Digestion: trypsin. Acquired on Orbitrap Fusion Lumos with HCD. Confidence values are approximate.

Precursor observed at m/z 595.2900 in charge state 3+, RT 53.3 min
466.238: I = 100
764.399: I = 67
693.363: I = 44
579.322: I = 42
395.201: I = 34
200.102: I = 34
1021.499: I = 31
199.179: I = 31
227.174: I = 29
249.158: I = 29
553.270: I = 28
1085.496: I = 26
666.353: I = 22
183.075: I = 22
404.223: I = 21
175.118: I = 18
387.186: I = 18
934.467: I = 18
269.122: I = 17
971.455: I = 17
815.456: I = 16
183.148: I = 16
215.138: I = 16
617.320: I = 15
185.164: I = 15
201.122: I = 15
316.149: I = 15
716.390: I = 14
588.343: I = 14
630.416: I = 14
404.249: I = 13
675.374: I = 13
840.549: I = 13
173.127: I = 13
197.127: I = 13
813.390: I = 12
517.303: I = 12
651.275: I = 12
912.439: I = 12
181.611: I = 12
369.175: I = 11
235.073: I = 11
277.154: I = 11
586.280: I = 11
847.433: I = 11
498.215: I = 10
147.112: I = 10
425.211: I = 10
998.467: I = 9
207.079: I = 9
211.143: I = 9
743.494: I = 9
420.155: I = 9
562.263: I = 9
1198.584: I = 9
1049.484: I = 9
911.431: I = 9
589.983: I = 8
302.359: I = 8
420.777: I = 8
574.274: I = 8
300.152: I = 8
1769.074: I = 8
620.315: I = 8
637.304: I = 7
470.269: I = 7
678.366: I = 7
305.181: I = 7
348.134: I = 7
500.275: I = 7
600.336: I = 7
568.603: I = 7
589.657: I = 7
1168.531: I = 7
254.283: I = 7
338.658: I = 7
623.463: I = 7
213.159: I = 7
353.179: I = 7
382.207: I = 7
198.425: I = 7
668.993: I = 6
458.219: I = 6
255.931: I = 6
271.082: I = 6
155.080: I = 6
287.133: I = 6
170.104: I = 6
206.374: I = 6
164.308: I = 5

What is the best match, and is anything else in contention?
1) AQSLDALSSM[+15.9949]ANIAGYR | 0.99

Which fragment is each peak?
y1 175.118, b2-NH3 183.075, b2 200.102, b3-H2O 269.122, b3 287.133, internal LDA 300.152, internal SLD 316.149, b4-H2O 382.207, internal SLDA 387.186, y3 395.201, internal SM[+15.9949]AN 420.155, y4 466.238, b5-NH3 498.215, y5 579.322, b6 586.280, y6 693.363, y7 764.399, y8-CH4SO 847.433, y8 911.431, y9-CH4SO 934.467, y9 998.467, y10-CH4SO 1021.499, y10 1085.496, y11 1198.584

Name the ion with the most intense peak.
Peak at m/z 466.238, assigned y4: the last 4 residues (AGYR), charge 1+.